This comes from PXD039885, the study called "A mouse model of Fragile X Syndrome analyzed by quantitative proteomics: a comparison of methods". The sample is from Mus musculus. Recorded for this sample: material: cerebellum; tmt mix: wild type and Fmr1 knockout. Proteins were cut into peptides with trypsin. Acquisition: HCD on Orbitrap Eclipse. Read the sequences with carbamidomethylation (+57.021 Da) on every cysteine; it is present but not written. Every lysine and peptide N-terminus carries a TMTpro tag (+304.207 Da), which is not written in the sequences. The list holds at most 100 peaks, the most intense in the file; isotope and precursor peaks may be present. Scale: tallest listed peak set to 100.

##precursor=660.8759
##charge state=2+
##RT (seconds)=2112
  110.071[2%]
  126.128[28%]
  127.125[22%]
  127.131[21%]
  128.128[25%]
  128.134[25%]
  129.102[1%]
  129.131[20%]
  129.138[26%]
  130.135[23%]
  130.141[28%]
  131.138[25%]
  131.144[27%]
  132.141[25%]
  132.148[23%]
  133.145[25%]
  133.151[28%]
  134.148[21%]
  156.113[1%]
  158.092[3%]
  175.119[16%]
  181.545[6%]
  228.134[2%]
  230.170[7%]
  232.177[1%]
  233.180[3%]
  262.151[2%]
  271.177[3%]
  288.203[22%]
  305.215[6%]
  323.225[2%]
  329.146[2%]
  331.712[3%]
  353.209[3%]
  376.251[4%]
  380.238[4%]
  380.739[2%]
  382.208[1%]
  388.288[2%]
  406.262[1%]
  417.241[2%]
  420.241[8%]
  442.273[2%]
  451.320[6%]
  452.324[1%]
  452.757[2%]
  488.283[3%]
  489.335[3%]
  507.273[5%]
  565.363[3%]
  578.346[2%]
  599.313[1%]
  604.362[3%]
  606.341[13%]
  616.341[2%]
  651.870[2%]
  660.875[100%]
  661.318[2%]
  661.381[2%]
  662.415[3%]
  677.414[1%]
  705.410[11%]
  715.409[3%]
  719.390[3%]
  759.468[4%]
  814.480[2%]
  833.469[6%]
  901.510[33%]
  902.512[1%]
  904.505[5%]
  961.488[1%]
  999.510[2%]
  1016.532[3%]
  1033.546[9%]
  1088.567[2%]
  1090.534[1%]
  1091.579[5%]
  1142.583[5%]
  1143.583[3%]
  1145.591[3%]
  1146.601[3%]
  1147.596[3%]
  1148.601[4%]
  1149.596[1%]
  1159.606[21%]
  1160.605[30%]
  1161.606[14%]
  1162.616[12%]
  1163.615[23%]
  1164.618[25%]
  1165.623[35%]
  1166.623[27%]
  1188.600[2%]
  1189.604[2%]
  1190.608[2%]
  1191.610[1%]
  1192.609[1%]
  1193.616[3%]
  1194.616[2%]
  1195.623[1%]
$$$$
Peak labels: 126.128 reporter ion, 127.125 reporter ion, 127.131 reporter ion, 128.128 reporter ion, 128.134 reporter ion, 129.131 reporter ion, 129.138 reporter ion, 130.135 reporter ion, 130.141 reporter ion, 131.138 reporter ion, 131.144 reporter ion, 132.141 reporter ion, 132.148 reporter ion, 133.145 reporter ion, 133.151 reporter ion, 134.148 reporter ion, 158.092 y1-NH3, 175.119 y1, 271.177 y2-NH3, 288.203 y2, 305.215 tag ion, 329.146 internal QAE, 417.241 y3, 420.241 b1, 488.283 y4, 507.273 b2, 578.346 a3, 599.313 y5-NH3, 606.341 b3, 616.341 y5, 651.870 prec-H2O²⁺, 660.875 prec²⁺, 661.381 prec²⁺ isotope, 677.414 a4, 705.410 b4, 715.409 y6, 814.480 y7, 833.469 b5, 901.510 y8, 902.512 y8 isotope, 904.505 b6, 1033.546 b7
Proposed peptides:
1. DSVVQAELR - very strong
Modifications: only the fixed ones
Theoretical neutral mass: 1319.7370 Da
Backbone bonds with an ion: 8 of 8
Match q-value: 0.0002
From protein: Leucine-rich repeat-containing protein 14 (Lrrc14, Q8VC16)
Position in protein: 416-424
Taxon: Mus musculus
Measured neutral mass: 1319.737 Da